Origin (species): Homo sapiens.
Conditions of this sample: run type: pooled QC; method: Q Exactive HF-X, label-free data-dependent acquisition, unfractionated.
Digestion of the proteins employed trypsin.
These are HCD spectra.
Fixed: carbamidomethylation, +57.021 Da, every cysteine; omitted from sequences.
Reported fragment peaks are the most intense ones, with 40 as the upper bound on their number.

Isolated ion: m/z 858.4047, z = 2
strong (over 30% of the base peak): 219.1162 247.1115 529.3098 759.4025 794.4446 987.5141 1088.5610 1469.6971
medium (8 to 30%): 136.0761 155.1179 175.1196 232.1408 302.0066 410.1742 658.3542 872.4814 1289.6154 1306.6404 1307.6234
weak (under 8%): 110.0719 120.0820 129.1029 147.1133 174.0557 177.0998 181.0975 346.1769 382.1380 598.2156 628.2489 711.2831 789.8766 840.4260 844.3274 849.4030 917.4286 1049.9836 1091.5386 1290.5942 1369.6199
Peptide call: M[Oxidation]VYW[Dioxidation]TDITEPSIGR (high, 90%)
PTMs: oxidation on M1 and dioxidation on W4
Theoretical neutral mass: 1714.7872 Da
Precursor error: +4.4 ppm
Matched intensity: 79%
From protein: Nidogen-1 (NID1, P14543)
Species: Homo sapiens
Matched peaks:
- imm. Y, 136.08
- y1, 175.12
- a2, 219.12
- y2, 232.14
- b2, 247.11
- b3-CH4SO, 346.18
- int YW[Dioxidation], 382.14
- b3, 410.17
- y5, 529.31
- int YW[Dioxidation]TD, 598.22
- b4, 628.25
- y6, 658.35
- b5-H2O, 711.28
- y7, 759.40
- b6, 844.33
- parent-H2O(2+), 849.40
- y8, 872.48
- y9, 987.51
- y10, 1088.56
- y11-NH3, 1289.62
- y11, 1306.64
- y12, 1469.70